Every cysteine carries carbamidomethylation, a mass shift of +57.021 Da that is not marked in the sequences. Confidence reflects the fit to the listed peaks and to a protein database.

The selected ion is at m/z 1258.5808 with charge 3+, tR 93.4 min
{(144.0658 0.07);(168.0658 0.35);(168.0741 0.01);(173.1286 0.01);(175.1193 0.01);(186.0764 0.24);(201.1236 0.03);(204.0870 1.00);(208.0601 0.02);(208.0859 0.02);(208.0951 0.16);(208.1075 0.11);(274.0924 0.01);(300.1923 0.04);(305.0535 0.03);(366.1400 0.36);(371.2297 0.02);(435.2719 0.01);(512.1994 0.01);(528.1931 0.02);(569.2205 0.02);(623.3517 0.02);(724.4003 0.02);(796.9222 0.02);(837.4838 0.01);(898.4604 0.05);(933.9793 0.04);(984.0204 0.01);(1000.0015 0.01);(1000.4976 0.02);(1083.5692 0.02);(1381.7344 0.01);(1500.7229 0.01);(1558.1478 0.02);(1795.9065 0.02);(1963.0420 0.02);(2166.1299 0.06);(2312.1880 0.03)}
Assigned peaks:
175.1193 → y1
435.2719 → y3
623.3517 → y5
724.4003 → y6
837.4838 → y7
796.9222 → y15++
201.1236 → b2
300.1923 → b3
371.2297 → b4
173.1286 → a2
144.0658 → oxonium HexNAc fragment
168.0658 → oxonium HexNAc-2H2O
186.0764 → oxonium HexNAc-H2O
204.0870 → oxonium HexNAc
366.1400 → oxonium HexHexNAc
512.1994 → oxonium HexHexNAcFuc
528.1931 → oxonium Hex2HexNAc
1083.5692 → Y1++
1963.0420 → Y0
2166.1299 → Y1
2312.1880 → Y1+Fuc
Putative IDs:
#1 TVVAPSTEGGLN(+1809.67)LTSTFLR via the M+1 peak, probable
Formula: C156H258N28O78 | Share of listed intensity explained: 81% | Cleavages seen: 8 of 18 | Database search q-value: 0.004 | Order not fixed by the main ion series: T1-V2, P5-N12, S15-T16, F17-L18

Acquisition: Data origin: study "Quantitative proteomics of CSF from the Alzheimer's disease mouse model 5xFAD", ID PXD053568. The sample under study is from Mus musculus. Sample conditions: material: cerebrospinal fluid. The protein sample was treated with trypsin for digestion. Note that the data were acquired on Q Exactive HF with HCD fragmentation.